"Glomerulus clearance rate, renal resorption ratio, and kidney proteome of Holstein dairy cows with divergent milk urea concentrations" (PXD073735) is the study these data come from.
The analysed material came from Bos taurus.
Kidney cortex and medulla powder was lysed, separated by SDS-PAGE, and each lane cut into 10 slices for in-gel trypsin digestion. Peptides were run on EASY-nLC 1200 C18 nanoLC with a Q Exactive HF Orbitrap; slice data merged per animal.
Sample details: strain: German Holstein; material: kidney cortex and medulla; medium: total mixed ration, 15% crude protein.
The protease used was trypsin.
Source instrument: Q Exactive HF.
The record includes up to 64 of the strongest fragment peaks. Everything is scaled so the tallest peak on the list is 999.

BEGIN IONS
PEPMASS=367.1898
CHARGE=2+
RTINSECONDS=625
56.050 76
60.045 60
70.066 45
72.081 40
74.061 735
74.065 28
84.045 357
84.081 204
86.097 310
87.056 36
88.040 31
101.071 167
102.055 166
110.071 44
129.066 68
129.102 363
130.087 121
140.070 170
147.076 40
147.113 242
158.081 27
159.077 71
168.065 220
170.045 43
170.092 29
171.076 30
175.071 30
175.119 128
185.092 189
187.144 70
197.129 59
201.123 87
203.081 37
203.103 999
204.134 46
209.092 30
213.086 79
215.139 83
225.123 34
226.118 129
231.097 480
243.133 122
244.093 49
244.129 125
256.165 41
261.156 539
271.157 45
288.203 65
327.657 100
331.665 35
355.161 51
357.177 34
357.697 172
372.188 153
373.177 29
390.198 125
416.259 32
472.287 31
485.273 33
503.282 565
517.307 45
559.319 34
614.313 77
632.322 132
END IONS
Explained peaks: 74.061 a1; 84.045 imm. E-18; 84.081 imm. K-17; 86.097 imm. L/I; 102.055 imm. E; 129.102 y1-18; 130.087 y1-17; 147.113 y1; 203.103 a2; 204.134 y2; 213.086 b2-18; 215.139 internal EI-28; 225.123 internal EI-18; 231.097 b2; 243.133 internal EI; 244.093 internal GEG; 357.177 internal IGEG; 372.188 y4-18; 390.198 y4; 485.273 y5-18; 503.282 y5; 614.313 y6-18; 632.322 y6
ID: TEIGEGK
ID confidence: 0.35
Not ruled out: ETIGEGK, 0.30; ETIEGGK, 0.10
These differ by one swap of neighbours.
Precursor neutral mass: 732.365 Da